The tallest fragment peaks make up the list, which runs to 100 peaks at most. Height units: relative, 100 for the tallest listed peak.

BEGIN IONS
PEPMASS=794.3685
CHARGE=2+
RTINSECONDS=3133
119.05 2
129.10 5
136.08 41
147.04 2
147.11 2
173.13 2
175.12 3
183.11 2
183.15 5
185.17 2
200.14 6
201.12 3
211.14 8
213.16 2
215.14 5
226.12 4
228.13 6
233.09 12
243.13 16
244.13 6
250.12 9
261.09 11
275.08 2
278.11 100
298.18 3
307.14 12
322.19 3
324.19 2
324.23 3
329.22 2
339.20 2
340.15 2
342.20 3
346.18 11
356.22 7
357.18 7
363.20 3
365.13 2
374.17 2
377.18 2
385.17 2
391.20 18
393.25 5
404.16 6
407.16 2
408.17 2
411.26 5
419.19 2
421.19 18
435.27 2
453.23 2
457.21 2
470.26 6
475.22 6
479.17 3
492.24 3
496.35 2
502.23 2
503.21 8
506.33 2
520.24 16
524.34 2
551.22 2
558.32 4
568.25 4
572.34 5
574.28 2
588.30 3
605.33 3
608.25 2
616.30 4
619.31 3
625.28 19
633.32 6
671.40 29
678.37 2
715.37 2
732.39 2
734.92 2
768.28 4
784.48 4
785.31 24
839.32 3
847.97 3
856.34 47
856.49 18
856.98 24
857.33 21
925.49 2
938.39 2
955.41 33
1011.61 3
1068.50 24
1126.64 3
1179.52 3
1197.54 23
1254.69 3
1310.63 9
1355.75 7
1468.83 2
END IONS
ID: YNIELVAC(+57.02)GFNC(+57.02)K, probability 0.99
Mods: carbamidomethylation on C8 and carbamidomethylation on C12; Elemental formula: C69H106N18O21S2; Precursor mass error: +0.2 ppm; Share of listed intensity explained: 68%; Organism: Psylliodes chrysocephalus; Order taken from the database: Y1-N2
Assignments: 129.10 y1-H2O | 136.08 immonium Y | 147.11 y1 | 185.17 internal-LV-CO | 200.14 internal-NI-CO | 213.16 internal-LV | 215.14 internal-IE-CO | 228.13 internal-NI | 243.13 internal-IE | 250.12 a2 | 261.09 b2-NH3 | 275.08 internal-NC(+57.02) | 278.11 b2 | 307.14 y2 | 324.19 internal-ELV-H2O | 342.20 internal-ELV | 356.22 internal-IEL | 357.18 internal-NIE | 363.20 a3 | 365.13 internal-C(+57.02)GF | 374.17 b3-NH3 | 391.20 b3 | 404.16 y3-NH3 | 421.19 y3 | 470.26 internal-NIEL | 479.17 internal-C(+57.02)GFN | 492.24 a4 | 502.23 b4-H2O | 503.21 b4-NH3 | 520.24 b4 | 568.25 y4 | 605.33 a5 | 608.25 y5-NH3 | 616.30 b5-NH3 | 625.28 y5 | 633.32 b5 | 715.37 b6-NH3 | 732.39 b6 | 768.28 y6-NH3 | 785.31 y6 | 839.32 y7-NH3 | 856.34 y7 | 938.39 y8-NH3 | 955.41 y8 | 1068.50 y9 | 1179.52 y10-H2O | 1197.54 y10 | 1310.63 y11

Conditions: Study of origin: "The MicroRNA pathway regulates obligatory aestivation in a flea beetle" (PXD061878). Sample origin: Psylliodes chrysocephalus. The proteins were cleaved with trypsin. The measurements used Q Exactive as the mass spectrometer and HCD for fragmentation.